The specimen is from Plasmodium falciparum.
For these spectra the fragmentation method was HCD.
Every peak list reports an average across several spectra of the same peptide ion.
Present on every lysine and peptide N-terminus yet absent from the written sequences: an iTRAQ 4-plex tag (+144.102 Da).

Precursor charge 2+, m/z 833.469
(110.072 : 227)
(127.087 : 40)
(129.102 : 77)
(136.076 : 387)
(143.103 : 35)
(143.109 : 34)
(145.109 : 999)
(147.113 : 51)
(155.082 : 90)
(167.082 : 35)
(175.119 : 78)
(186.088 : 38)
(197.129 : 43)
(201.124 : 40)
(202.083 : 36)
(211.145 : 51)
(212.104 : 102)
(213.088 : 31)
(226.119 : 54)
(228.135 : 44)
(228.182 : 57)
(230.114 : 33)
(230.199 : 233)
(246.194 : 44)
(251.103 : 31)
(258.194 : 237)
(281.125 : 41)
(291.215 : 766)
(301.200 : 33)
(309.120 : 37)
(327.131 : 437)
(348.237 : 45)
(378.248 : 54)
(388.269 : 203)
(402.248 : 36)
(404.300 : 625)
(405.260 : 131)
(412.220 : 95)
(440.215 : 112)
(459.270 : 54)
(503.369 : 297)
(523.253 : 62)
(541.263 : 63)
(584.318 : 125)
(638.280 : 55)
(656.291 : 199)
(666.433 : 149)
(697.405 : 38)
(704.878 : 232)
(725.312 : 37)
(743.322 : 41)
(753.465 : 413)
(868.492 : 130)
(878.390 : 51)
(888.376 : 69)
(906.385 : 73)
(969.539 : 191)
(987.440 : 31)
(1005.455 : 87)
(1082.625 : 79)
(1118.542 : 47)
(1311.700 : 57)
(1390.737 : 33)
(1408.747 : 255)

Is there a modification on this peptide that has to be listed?
No.

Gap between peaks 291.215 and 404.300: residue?
Gap of 113.085 observed, consistent with residue mass 113.084 for leucine or isoleucine (L/I).

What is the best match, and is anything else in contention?
IPGGDITDSYVLK
Certainty: very high, 99%
Also possible: none found

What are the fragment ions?
y1 (291.215), y2 (404.300), y3 (503.369), y4 (666.433), y5 (753.465), y6 (868.492), y7 (969.539), y8 (1082.625), y11 (1311.700), y12 (1408.747), y12^2 (704.878), b1 (258.194), b5 (584.318), b6 (697.405), y12-H2O (1390.737), a1 (230.199), internal PG-CO (127.087), internal PG (155.082), internal PGG (212.104), internal SY (251.103), internal PGGD (327.131), internal PGGDI (440.215), internal PGGDIT (541.263), Imm-Y (136.076), cleaved tag (145.109)